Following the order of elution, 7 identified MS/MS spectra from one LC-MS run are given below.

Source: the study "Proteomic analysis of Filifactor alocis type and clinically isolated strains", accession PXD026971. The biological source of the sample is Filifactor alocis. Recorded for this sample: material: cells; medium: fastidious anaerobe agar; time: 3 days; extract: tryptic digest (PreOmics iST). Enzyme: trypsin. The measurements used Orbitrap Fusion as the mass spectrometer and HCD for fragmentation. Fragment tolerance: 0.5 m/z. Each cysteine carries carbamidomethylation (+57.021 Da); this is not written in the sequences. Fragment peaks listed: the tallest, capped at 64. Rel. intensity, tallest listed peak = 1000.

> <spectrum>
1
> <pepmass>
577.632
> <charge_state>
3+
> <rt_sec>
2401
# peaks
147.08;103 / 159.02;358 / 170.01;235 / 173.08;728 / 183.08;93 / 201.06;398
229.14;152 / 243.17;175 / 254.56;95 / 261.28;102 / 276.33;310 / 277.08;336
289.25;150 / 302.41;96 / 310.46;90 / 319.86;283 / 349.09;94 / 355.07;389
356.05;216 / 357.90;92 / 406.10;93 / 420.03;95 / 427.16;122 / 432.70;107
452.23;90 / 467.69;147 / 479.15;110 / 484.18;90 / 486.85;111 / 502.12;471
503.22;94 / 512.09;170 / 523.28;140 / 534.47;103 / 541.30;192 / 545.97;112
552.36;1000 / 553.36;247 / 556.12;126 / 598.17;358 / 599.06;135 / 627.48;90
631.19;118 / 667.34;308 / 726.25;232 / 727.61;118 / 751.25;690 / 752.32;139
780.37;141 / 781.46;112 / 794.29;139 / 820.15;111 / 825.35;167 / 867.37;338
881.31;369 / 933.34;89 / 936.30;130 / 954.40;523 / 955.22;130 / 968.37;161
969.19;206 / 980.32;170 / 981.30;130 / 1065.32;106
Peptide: NSHTTPIISIDPGHGGK
Reliability: 99%
Backbone bonds with an ion: 10 of 16
Fragment assignments: y6 at 552.36; b7 at 751.25; y9 at 867.37; y7 at 667.34; b6++ at 319.86; y6 isotope at 553.36; b3++ at 170.01; b5 at 541.30; y3-H2O at 243.17; y10 at 980.32; y8 at 780.37; b7 isotope at 752.32; y10 isotope at 981.30; b8++ at 432.70; y1 at 147.08; y3 at 261.28

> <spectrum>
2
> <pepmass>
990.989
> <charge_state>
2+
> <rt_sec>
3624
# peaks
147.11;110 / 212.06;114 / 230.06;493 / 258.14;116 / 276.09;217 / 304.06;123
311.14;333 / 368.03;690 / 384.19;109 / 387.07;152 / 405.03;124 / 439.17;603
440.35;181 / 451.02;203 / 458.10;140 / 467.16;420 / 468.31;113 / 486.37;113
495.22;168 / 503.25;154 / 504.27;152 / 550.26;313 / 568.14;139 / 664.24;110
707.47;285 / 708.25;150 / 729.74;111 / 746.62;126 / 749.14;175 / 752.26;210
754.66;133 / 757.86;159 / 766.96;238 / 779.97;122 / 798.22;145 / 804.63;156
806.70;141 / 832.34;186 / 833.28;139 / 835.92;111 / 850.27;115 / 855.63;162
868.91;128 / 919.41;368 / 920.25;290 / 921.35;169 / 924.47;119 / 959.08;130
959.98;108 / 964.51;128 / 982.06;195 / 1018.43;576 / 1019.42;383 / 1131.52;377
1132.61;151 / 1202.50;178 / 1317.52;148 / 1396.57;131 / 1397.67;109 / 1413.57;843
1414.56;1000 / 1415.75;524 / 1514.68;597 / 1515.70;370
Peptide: YM(ox)GVTPNAIVSNNTNIEK
Reliability: 99%
Backbone bonds with an ion: 11 of 17
Fragment assignments: y13 at 1413.57; b3 at 368.03; a4 at 439.17; y14 at 1514.68; y9 at 1018.43; b4 at 467.16; y9 isotope at 1019.42; y10 at 1131.52; y14 isotope at 1515.70; y8 at 919.41; b2 at 311.14; b5-H2O at 550.26; y13++ at 707.47; y2 at 276.09; p-H2O++ at 982.06; y7 or b8-H2O at 832.34; y11 at 1202.50; y14++ at 757.86; y4 at 503.25; y10 isotope at 1132.61; b5 at 568.14; y2-H2O at 258.14; b8 at 850.27; b4 isotope at 468.31; y16++ at 835.92; y1 at 147.11

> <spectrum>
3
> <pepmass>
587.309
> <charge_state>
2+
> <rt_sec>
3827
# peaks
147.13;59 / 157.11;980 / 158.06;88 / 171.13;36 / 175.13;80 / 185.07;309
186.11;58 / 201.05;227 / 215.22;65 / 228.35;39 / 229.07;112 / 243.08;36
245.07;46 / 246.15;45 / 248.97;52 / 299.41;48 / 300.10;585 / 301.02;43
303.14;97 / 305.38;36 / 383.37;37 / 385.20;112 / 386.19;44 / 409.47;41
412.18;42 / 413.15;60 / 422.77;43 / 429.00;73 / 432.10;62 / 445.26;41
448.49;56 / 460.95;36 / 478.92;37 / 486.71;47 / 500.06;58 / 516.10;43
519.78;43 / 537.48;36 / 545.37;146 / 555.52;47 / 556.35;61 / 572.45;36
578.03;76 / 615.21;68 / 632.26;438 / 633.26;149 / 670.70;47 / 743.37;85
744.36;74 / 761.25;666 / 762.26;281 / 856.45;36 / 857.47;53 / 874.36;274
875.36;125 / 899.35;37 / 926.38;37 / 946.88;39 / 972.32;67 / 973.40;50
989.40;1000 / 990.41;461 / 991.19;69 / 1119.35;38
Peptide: AIDIESLEQR
Reliability: 99%
Backbone bonds with an ion: 8 of 9
Fragment assignments: y8 at 989.40; a2 at 157.11; y6 at 761.25; b3 at 300.10; y8 isotope at 990.41; y5 at 632.26; b2 at 185.07; y6 isotope at 762.26; y7 at 874.36; y5 isotope at 633.26; y4 at 545.37; y7 isotope at 875.36; a4 at 385.20; y2 at 303.14; y6-H2O at 743.37; y1 at 175.13; y5-NH3 at 615.21; y8-NH3 at 972.32; y3 at 432.10; b4 at 413.15; y7-NH3 at 857.47; y8-NH3 isotope at 973.40; y7-H2O at 856.45

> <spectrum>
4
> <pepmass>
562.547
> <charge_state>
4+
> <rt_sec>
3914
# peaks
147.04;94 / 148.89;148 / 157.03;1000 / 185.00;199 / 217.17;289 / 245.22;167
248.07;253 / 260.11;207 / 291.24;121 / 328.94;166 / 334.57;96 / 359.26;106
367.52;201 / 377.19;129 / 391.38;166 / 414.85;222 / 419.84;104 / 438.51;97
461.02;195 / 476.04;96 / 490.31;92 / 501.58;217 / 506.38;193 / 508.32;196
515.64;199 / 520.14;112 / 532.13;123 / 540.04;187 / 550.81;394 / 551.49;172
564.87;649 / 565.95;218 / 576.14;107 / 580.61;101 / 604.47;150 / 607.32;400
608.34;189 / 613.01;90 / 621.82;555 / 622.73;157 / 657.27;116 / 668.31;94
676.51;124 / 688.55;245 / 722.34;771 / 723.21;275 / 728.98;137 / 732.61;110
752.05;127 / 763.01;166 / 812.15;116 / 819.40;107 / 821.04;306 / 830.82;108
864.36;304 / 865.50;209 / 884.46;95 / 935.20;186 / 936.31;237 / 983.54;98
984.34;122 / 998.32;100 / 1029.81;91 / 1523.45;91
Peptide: ALPFGTHKLTFVNVDTEETK
Reliability: 99%
Backbone bonds with an ion: 10 of 19
Fragment assignments: a2 at 157.03; y6 at 722.34; y5 or b11++ at 607.32; b15++ at 821.04; y6 isotope at 723.21; y2 at 248.07; y18+++ at 688.55; b17++ at 936.31; b2 at 185.00; y4 at 506.38; y3 at 377.19; b15-H2O++ at 812.15; b12++ at 657.27; y14++ at 830.82; y17++ at 983.54; b12+++ at 438.51; y1 at 147.04

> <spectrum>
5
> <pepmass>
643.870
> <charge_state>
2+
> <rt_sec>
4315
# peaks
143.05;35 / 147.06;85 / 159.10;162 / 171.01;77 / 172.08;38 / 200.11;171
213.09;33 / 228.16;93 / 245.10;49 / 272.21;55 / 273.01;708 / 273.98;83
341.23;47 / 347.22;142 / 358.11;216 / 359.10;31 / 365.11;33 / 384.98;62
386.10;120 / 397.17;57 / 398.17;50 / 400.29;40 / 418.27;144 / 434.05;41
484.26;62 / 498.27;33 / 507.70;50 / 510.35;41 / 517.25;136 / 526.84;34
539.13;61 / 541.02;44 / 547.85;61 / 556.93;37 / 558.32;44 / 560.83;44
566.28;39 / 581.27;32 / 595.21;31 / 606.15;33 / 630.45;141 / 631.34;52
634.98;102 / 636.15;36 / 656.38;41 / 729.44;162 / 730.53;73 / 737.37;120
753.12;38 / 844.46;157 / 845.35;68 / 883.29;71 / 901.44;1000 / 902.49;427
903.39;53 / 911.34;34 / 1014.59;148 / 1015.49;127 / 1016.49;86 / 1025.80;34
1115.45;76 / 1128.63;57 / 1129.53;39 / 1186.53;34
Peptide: TGNIGDVIVATVK
Reliability: 99%
Backbone bonds with an ion: 10 of 12
Fragment assignments: y9 at 901.44; b3 at 273.01; y9 isotope at 902.49; a4 at 358.11; y7 at 729.44; b2 at 159.10; y8 at 844.46; y10 at 1014.59; y4 at 418.27; y3 at 347.22; y6 at 630.45; y5 at 517.25; b4 at 386.10; p-H2O++ at 634.98; y2-H2O at 228.16; y1 at 147.06; y7 isotope at 730.53; y8 isotope at 845.35; y11 at 1128.63; y6 isotope at 631.34; a3 at 245.10; b6 at 558.32; y4-H2O at 400.29; y11 isotope at 1129.53

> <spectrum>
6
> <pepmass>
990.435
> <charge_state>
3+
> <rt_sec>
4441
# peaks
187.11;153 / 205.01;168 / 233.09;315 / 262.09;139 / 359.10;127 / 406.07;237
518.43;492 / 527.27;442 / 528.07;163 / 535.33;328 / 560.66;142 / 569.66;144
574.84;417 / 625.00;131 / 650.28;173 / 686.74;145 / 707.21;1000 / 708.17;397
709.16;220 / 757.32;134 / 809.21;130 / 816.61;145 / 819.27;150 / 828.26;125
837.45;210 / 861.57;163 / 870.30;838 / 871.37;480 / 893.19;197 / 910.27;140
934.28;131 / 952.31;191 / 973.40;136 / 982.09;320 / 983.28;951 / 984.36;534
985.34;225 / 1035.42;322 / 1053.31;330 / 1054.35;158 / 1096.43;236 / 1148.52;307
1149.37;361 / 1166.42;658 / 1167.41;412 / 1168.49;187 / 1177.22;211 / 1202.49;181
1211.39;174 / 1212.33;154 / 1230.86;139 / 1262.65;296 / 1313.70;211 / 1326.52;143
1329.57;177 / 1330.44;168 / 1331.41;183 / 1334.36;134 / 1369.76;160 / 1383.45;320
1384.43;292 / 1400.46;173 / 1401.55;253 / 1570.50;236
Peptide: DTIHGNAGADTIYAGEGDDILYGDEGSDK
Reliability: 99%
Backbone bonds with an ion: 14 of 28
Fragment assignments: y7 at 707.21; y9 at 983.28; y8 at 870.30; b12 or y23++ at 1166.42; y9 isotope at 984.36; y8 isotope at 871.37; b11++ at 527.27; y7 isotope at 708.17; b12-NH3 at 1149.37; b11 at 1053.31; b11-H2O at 1035.42; y13 at 1383.45; b12-H2O at 1148.52; y13 isotope at 1384.43; y4 at 406.07; y10 at 1096.43; b10 at 952.31; b13 at 1329.57; y11 at 1211.39; y6 at 650.28; b14 at 1400.46; b13 isotope at 1330.44; b11 isotope at 1054.35; y11 isotope at 1212.33; b9-H2O at 819.27; y12 at 1326.52; y2 at 262.09; b10-H2O at 934.28

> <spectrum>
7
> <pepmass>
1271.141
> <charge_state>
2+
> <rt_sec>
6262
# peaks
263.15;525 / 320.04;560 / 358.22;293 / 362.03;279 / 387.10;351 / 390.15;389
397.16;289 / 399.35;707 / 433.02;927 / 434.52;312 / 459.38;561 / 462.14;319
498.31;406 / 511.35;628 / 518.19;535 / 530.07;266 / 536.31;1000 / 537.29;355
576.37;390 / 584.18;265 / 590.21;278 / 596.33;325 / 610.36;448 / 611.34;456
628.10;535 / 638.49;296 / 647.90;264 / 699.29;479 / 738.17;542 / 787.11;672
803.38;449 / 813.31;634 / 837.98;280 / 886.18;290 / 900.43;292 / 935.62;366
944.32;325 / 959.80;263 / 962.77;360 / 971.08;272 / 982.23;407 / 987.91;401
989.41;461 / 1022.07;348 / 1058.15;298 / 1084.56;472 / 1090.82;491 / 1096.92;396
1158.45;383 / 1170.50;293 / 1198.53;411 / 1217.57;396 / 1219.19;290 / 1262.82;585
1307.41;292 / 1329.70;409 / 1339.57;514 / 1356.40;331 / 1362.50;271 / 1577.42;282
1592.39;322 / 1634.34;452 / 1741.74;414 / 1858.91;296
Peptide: M(ox)DGLLVGVVANTQGLLMNYPEYK
Reliability: 90%
Backbone bonds with an ion: 9 of 22
Fragment assignments: y4 at 536.31; b4 at 433.02; y6 at 813.31; b3 at 320.04; b2 at 263.15; y5 at 699.29; y4 isotope at 537.29; y7 at 944.32; y9 at 1170.50; b9 at 900.43